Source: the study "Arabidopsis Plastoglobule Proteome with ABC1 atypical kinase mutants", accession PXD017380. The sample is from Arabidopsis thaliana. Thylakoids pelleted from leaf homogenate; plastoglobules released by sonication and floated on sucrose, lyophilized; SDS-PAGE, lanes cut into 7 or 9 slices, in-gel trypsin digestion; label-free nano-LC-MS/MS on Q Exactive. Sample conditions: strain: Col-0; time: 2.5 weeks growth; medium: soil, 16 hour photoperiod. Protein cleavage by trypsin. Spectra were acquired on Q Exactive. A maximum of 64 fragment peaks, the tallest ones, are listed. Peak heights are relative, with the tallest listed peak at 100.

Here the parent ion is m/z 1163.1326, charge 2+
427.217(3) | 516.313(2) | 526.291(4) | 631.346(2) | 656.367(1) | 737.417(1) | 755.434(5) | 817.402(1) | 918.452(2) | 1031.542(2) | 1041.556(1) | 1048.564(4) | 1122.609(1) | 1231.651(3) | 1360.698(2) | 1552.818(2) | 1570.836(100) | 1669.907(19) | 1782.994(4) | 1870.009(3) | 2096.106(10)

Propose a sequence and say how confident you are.
TKPESIVPLETVLTADDDIIR, very high, 99%

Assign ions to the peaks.
1570.836 y14
1669.907 y15
2096.106 y19
755.434 b7
1782.994 y16
1048.564 y19 2+
526.291 int(PESIV)
427.217 int(PESI)
1870.009 y17
1231.651 y11
1360.698 y12
1031.542 y9
1552.818 y14-H2O
631.346 y5
516.313 y4
918.452 y8
656.367 b6
737.417 b7-H2O
817.402 y7

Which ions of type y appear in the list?
y4, y5, y7, y8, y9, y11, y12, y14, y15, y16, y17 and y19.

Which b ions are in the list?
b6 and b7.

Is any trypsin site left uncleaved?
Zero.

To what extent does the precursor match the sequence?
m/z (calc) = 1163.1310; error = +1.3 ppm.